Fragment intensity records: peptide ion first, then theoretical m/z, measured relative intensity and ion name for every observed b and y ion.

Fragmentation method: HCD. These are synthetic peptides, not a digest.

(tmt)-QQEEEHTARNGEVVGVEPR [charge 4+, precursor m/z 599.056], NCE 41
175.119:46 y1
272.172:100 y2
358.229:36 b1
401.214:3 y3
446.892:1 b9+++
486.287:31 b2
505.741:4 b6++
556.265:3 b7++
557.304:31 y5
615.330:30 b3
641.847:2 y12++
656.373:15 y6
669.834:2 b9++
692.371:3 y13++
740.368:1 b18+++
744.373:23 b4
819.887:12 b12++
869.421:2 b13++
873.415:19 b5
941.505:3 y9
1010.474:3 b6
1055.548:3 y10
1182.559:1 b8

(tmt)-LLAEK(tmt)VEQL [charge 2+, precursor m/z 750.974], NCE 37
132.102:1 y1
260.160:3 y2
343.254:100 b1
389.203:1 y3
456.338:52 b2
507.342:48 b5++
527.375:31 b3
556.876:32 b6++
621.397:76 b7++
656.418:32 b4
685.426:39 b8++
845.529:17 y5
974.572:11 y6
1013.676:5 b5
1045.609:24 y7
1112.744:2 b6
1158.693:25 y8
1241.787:2 b7

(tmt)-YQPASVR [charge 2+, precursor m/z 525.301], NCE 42
175.119:100 y1
274.187:5 y2
361.219:5 y3
393.234:34 b1
521.292:95 b2
529.309:33 y5
657.368:14 y6
689.382:19 b4
776.414:31 b5

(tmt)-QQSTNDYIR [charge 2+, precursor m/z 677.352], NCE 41
175.119:88 y1
288.203:11 y2
358.229:45 b1
434.712:2 y7++
451.266:100 y3
486.287:34 b2
566.293:8 y4
573.319:19 b3
674.367:14 b4
680.336:5 y5
781.384:6 y6
788.410:11 b5
868.416:13 y7
903.437:91 b6
996.474:13 y8
1066.500:12 b7

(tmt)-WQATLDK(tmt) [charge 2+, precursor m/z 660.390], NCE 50
376.276:100 y1
416.250:84 b1
491.303:23 y2
544.308:75 b2
604.387:10 y3
615.345:30 b3
705.434:6 y4
716.393:10 b4
776.472:5 y5
904.530:3 y6

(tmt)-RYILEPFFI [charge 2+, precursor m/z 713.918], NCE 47
132.102:15 y1
279.170:26 y2
386.271:58 b1
388.255:33 b4++
452.776:83 b5++
501.303:100 b6++
549.335:29 b2
574.837:4 b7++
662.419:40 b3
775.503:32 b4
904.545:45 b5
1001.598:7 b6

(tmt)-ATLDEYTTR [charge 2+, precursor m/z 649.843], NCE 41
175.119:84 y1
276.167:17 y2
301.207:43 b1
377.214:10 y3
402.255:39 b2
515.339:22 b3
540.278:36 y4
630.366:100 b4
669.320:65 y5
759.409:65 b5
784.347:7 y6
897.431:5 y7
922.472:12 b6
998.479:8 y8
1023.520:3 b7

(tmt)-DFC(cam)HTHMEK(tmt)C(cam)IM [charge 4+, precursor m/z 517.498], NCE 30
150.058:19 y1
263.142:4 y2
343.159:1 b6+++
345.197:8 b1
395.181:4 b4++
429.853:11 b8+++
445.705:7 b5++
492.266:2 b2
514.234:18 b6++
548.939:60 b9+++
579.755:7 b7++
602.283:100 b10+++
639.814:1 y8++
639.977:22 b11+++
644.276:9 b8++
652.296:3 b3
708.343:2 y9++
780.431:2 y4
789.355:3 b4
890.403:4 b5

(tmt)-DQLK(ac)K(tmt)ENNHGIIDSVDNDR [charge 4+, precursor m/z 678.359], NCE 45
175.119:100 y1
290.146:9 y2
345.197:49 b1
404.189:85 y3
473.256:64 b2
519.216:17 y4
536.635:6 b9+++
555.642:10 b10+++
557.355:52 b5++
586.340:37 b3
618.284:7 y5
621.877:35 b6++
678.898:53 b7++
705.316:67 y6
735.919:81 b8++
756.445:25 b4
820.343:30 y7
933.427:22 y8
1046.511:8 y9
1103.533:13 y10

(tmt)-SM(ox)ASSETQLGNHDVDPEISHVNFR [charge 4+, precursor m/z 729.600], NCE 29
175.119:13 y1
317.202:5 b1
322.187:5 y2
336.682:35 y5++
380.198:27 y6++
436.230:29 y3
436.741:20 y7++
438.226:4 y11+++
464.238:5 b2
501.262:3 y8++
522.255:8 y13+++
535.299:58 y4
549.788:94 y9++
560.269:3 y14+++
579.276:5 y15+++
607.302:4 y10++
616.971:4 y16+++
622.307:17 b4
656.836:4 y11++
659.657:2 y17+++
672.358:47 y5
693.340:9 y18+++
709.339:27 b5
714.349:19 y12++
736.354:2 y19+++
744.851:7 b12++
759.390:95 y6
782.879:16 y13++
794.375:4 y21+++
802.365:17 b13++
838.381:29 b6
839.900:4 y14++
851.899:17 b14++
865.405:4 b22+++
868.411:29 y15++
872.474:40 y7
909.412:100 b15++
924.953:14 y16++
939.429:15 b7
957.939:2 b16++
988.982:3 y17++
1001.516:9 y8
1022.460:41 b17++
1039.506:7 y18++
1067.488:22 b8
1079.002:3 b18++
1098.569:54 y9
1122.518:5 b19++
1180.572:8 b9
1213.596:11 y10
1237.593:4 b10
1312.664:6 y11
1351.636:7 b11
1427.691:7 y12

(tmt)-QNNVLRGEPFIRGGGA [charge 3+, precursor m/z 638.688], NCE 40
120.081:8 imm(F)
147.076:22 y2
204.098:3 y3
261.119:4 y4
358.229:24 b1
387.716:8 y8++
417.220:13 y5
472.272:29 b2
477.788:19 b6++
506.298:7 b7++
530.305:12 y6
570.820:72 b8++
586.315:81 b3
615.341:60 y12++
619.346:26 b9++
664.875:5 y13++
677.373:13 y7
685.383:48 b4
692.880:63 b10++
721.897:5 y14++
749.422:18 b11++
774.426:100 y8
778.918:10 y15++
798.467:15 b5
903.468:9 y9
960.490:40 y10

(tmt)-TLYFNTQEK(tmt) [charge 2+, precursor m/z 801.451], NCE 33
331.218:89 b1
376.276:83 y1
444.302:100 b2
505.318:43 y2
607.365:97 b3
633.377:34 y3
734.425:45 y4
754.434:43 b4
848.468:63 y5
868.477:35 b5
969.524:20 b6
995.536:77 y6
1097.583:23 b7
1158.599:63 y7
1226.625:31 b8
1271.683:35 y8

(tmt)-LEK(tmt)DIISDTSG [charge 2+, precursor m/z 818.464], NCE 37
163.071:5 y2
264.119:3 y3
343.254:10 b1
472.297:21 b2
529.337:56 b5++
585.879:40 b6++
629.395:13 b7++
686.908:100 b8++
737.432:13 b9++
780.948:5 b10++
944.582:8 b4
1057.666:3 b5
1170.750:2 b6

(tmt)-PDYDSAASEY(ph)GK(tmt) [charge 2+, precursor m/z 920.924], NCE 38
376.276:29 y1
433.297:26 y2
442.250:100 b2
605.313:10 b3
676.327:18 y3
720.340:75 b4
805.369:6 y4
807.372:21 b5
878.409:23 b6
892.401:21 y5
949.446:19 b7
963.439:16 y6
1034.476:9 y7
1036.479:8 b8
1121.508:22 y8
1165.521:9 b9
1236.535:5 y9
1399.598:12 y10
1408.551:4 b10